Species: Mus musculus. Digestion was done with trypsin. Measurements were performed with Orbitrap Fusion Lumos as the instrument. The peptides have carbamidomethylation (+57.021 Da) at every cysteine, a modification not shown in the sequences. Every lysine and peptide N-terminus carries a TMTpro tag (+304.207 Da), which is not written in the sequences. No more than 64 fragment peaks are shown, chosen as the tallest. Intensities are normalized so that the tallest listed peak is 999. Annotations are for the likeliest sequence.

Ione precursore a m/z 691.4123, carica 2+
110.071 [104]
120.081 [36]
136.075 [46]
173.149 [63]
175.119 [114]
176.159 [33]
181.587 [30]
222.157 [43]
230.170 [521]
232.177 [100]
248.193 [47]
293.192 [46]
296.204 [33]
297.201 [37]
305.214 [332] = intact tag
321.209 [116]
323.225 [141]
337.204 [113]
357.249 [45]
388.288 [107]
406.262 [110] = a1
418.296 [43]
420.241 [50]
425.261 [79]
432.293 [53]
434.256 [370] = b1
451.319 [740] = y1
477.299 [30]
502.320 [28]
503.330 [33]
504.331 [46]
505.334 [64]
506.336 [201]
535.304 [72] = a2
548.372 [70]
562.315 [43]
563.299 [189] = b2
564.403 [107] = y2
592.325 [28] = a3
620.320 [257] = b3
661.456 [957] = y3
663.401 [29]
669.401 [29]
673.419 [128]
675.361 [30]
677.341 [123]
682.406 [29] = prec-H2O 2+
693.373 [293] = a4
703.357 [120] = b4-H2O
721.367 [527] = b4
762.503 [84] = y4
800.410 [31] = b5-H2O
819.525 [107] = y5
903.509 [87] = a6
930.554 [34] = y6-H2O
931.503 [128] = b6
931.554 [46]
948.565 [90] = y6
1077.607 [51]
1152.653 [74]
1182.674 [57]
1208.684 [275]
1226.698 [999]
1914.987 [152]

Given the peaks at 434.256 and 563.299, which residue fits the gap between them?
Gap: 129.043 | Match: glutamate (E) | Residue mass: 129.043

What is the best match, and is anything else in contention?
EEGTPLK
Chance of being right: 0.99